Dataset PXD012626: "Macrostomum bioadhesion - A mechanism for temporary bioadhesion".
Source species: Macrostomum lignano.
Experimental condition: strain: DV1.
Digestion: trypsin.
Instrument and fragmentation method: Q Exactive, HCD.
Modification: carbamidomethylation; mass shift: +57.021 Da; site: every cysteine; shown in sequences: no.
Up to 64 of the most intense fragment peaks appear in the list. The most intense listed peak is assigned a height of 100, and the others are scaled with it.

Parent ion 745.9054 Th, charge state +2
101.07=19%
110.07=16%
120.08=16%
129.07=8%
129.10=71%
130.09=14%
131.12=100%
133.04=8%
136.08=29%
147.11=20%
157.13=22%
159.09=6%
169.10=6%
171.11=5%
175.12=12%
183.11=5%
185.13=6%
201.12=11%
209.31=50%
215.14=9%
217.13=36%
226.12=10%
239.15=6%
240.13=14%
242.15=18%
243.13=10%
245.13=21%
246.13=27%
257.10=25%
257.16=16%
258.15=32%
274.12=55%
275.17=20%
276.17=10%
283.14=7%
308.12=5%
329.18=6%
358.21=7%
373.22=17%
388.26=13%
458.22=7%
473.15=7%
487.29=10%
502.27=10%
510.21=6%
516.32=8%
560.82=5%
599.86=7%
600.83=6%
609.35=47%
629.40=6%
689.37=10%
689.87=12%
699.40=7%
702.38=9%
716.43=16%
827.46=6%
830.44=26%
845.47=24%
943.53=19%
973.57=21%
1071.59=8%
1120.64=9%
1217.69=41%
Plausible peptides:
1. LCPFKESLQIQK (near certain, 99%)
Modifications: only the fixed ones | Chemical formula: C67H111N17O19S | Monoisotopic mass: 1489.7963 Da | Bond coverage: 11 of 11 | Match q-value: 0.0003 | Order not shown by the fragments: none
Labelled peaks:
mz,ion
101.07,Imm-Q
120.08,Imm-F
129.10,y1-18
130.09,y1-17
133.04,Imm-C(cam)
147.11,y1
246.13,a2
257.16,y2-18
258.15,y2-17
274.12,b2
275.17,y2
329.18,SLQ internal
373.22,PFK internal
388.26,y3
458.22,ESLQ internal
487.29,y8^2
502.27,PFKE internal
516.32,y4
560.82,y9^2
600.83,y10-17^2
609.35,y10^2
629.40,y5
689.37,y11^2
689.87,y11^2 isotope
699.40,y6-17
702.38,PFKESL internal
716.43,y6
827.46,y7-18
845.47,y7
973.57,y8
1120.64,y9
1217.69,y10